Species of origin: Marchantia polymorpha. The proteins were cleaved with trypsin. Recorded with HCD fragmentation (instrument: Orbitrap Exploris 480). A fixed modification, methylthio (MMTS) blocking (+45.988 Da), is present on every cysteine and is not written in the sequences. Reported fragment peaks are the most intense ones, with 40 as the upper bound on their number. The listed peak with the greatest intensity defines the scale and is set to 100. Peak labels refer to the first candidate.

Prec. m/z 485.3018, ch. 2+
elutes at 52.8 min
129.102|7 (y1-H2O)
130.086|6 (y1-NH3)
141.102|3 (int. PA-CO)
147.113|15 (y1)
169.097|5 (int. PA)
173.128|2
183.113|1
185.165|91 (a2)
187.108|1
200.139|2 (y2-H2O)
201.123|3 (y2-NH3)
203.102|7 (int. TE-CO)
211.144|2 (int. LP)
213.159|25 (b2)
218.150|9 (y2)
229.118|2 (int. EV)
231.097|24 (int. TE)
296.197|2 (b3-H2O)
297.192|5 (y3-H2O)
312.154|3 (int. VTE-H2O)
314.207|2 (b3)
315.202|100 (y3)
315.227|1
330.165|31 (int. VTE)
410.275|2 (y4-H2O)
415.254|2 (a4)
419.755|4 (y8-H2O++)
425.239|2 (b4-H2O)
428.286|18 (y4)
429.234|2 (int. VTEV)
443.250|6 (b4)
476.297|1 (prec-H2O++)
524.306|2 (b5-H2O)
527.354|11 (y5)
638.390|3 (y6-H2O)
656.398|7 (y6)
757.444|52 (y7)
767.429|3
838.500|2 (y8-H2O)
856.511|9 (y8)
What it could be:
1) IVTEVLPAK: 99%
Mods: none | Formula: C45H80N10O13 | Monoisotopic mass: 968.5906 Da | Precursor error: -1.6 ppm | Bonds covered: 8 of 8 | Species: Marchantia polymorpha | Observed mass: 968.589 Da